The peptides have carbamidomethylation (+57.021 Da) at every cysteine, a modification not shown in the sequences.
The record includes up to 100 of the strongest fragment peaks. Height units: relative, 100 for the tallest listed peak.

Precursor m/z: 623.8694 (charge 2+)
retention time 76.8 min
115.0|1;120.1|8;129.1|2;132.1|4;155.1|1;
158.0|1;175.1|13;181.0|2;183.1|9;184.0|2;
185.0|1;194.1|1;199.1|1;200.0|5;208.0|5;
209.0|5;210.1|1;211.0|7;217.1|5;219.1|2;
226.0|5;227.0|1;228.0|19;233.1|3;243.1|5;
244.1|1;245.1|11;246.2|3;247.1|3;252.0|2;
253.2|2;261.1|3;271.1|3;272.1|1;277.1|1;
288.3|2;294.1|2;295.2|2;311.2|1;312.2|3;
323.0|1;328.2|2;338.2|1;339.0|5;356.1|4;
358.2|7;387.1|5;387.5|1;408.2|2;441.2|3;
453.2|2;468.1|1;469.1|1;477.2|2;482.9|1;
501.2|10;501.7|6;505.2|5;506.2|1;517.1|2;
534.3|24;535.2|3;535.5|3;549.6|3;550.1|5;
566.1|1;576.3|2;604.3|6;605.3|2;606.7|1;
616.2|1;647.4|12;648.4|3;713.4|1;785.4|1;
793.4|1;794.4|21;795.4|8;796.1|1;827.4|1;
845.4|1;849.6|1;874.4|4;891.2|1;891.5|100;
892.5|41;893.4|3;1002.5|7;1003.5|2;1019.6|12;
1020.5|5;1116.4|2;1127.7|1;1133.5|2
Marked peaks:
- y7, 891.5
- y7 isotope, 892.5
- y4, 534.3
- y6, 794.4
- b2, 228.0
- y1, 175.1
- y5, 647.4
- y8, 1019.6
- y6 isotope, 795.4
- Imm-F, 120.1
- y8-NH3, 1002.5
- b2-NH3, 211.0
- y8 isotope, 1020.5
- b3-NH3, 339.0
- a2, 200.0
- y3, 387.1
- b3, 356.1
- y7-NH3, 874.4
- y5 isotope, 648.4
- y4 isotope, 535.2
- y2-NH3, 271.1
- y2, 288.3
- y9, 1133.5
- y8-NH3 isotope, 1003.5
Best match: LNQPFIFVLR - 80% or LNQPFLFVLR - 15%
The I/L forms fit the peaks equally well.
Observed mass: 1245.724 Da

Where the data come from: Protease: trypsin. Fragmented by HCD. Fragment tolerance: 0.5 m/z.